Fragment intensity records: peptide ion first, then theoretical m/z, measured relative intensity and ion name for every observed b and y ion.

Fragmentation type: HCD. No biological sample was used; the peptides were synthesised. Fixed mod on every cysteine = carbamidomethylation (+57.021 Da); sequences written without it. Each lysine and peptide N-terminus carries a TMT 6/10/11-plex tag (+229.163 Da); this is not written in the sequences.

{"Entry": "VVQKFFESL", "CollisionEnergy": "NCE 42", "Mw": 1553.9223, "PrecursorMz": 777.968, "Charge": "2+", "peaks": [[329.239, 100, "b1"], [428.307, 54, "b2"], [556.366, 37, "b3"], [457.315, 31, "b4^2+"], [530.850, 26, "b5^2+"], [604.384, 16, "b6^2+"], [668.905, 15, "b7^2+"], [999.571, 8, "y6"], [1226.698, 8, "y8"], [219.134, 6, "y2"], [1127.630, 5, "y7"], [132.102, 4, "y1"], [712.421, 3, "b8^2+"], [913.624, 3, "b4"]]}

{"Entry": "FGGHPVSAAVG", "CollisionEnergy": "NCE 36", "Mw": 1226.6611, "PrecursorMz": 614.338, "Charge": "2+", "peaks": [[628.340, 100, "b4"], [456.250, 50, "b7^2+"], [412.734, 45, "b6^2+"], [491.769, 40, "b8^2+"], [527.288, 33, "b9^2+"], [600.335, 26, "y7"], [363.200, 18, "b5^2+"], [491.282, 16, "b3"], [824.462, 4, "b6"], [175.108, 3, "y2"], [1053.568, 2, "b9"]]}

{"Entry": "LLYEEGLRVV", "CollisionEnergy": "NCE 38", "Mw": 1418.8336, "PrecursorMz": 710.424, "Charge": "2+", "peaks": [[343.254, 100, "b1"], [602.350, 87, "b8^2+"], [543.361, 67, "y5"], [1077.594, 61, "y9"], [456.338, 57, "b2"], [934.508, 50, "b6"], [748.444, 49, "b4"], [964.510, 45, "y8"], [672.404, 41, "y6"], [877.487, 39, "b5"], [619.402, 35, "b3"], [801.446, 19, "y7"], [1047.592, 16, "b7"], [651.885, 13, "b9^2+"], [217.155, 12, "y2"], [373.256, 6, "y3"], [486.340, 4, "y4"], [118.086, 2, "y1"]]}

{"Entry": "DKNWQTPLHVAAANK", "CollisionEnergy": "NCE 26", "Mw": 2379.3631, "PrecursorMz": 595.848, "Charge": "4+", "peaks": [[526.965, 100, "b9^3+"], [583.666, 74, "b11^3+"], [559.987, 63, "b10^3+"], [703.430, 63, "y5"], [560.312, 57, "y13^3+"], [607.346, 51, "b12^3+"], [721.414, 51, "b8^2+"], [632.393, 43, "y4"], [561.356, 34, "y3"], [490.319, 26, "y2"], [789.943, 20, "b9^2+"], [631.025, 17, "b13^3+"], [802.498, 14, "y6"], [616.345, 11, "b6^2+"], [376.276, 6, "y1"], [470.282, 6, "y7^2+"], [669.039, 6, "b14^3+"], [401.753, 3, "y6^2+"], [565.822, 3, "b5^2+"]]}